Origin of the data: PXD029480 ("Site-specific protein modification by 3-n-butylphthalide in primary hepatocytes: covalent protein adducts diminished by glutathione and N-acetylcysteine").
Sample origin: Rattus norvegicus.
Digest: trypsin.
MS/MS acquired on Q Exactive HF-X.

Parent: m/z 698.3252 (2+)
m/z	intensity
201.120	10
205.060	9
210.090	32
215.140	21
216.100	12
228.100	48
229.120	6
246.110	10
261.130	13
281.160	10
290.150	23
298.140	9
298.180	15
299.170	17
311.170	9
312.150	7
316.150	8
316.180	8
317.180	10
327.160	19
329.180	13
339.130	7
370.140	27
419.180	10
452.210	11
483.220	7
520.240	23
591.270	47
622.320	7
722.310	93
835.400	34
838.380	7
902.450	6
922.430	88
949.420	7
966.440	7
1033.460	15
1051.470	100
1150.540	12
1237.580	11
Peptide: GTSVESIMATEDR 0.99
Modified residues: none | Chemical formula: C55H94N16O24S | Theoretical neutral mass: 1394.6348 Da | Residues the ladder does not order: G1-T2, T10-E11, D12-R13
Fragment ions: 228.10 (b3-H2O); 229.12 (int(VE)); 246.11 (b3); 290.15 (y2); 298.14 (int(SVE-H2O)); 316.15 (int(SVE)); 327.16 (b4-H2O); 520.24 (y4); 591.27 (y5); 722.31 (y6); 835.40 (y7); 922.43 (y8); 1033.46 (y9-H2O); 1051.47 (y9); 1150.54 (y10); 1237.58 (y11)